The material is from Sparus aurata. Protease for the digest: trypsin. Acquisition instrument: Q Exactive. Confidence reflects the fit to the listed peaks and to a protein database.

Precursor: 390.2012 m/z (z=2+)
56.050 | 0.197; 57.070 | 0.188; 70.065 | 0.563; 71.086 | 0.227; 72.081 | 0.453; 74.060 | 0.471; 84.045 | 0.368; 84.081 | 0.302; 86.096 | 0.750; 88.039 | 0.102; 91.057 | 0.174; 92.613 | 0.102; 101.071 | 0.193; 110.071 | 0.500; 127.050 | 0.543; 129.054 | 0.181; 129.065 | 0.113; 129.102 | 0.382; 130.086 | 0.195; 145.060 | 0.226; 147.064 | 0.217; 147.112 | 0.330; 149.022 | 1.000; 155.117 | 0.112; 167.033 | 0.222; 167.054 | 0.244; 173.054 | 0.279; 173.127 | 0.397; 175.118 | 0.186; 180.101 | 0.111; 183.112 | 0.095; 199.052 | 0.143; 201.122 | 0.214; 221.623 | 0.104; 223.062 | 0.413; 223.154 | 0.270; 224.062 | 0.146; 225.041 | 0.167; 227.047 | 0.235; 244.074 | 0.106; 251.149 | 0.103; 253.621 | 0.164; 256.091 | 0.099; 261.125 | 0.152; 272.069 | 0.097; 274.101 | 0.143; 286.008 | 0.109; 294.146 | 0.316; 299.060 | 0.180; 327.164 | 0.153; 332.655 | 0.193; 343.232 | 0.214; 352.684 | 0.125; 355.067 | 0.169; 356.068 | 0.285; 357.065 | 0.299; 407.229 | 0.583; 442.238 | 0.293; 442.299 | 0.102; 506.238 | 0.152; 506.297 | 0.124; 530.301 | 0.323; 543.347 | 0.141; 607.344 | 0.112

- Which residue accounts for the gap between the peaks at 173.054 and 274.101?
  For a gap of 101.047, the match is threonine (T), with residue mass 101.048.

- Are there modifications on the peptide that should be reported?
  The answer is yes: oxidation on M6.

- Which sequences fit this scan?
  1. GDTVLM[+15.9949]K 0.99

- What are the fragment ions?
  86.096 (imm L/I); 407.229 (y3); 74.060 (imm T); 72.081 (imm V); 129.102 (y1-H2O); 147.112 (y1); 294.146 (y2); 84.081 (imm K-NH3); 173.054 (b2); 145.060 (a2); 343.232 (y3-CH4SO); 130.086 (y1-NH3); 274.101 (b3); 543.347 (y5-CH4SO); 352.684 (y6-H2O++); 506.297 (y4); 607.344 (y5); 88.039 (imm D); 442.299 (y4-CH4SO); 256.091 (b3-H2O)

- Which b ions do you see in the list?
  b2 and b3.

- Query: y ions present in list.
  y1, y2, y3, y4 and y5.

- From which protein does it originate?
  Transitional endoplasmic reticulum ATPase (VCP, A0A671VWG5), residues 54 to 60.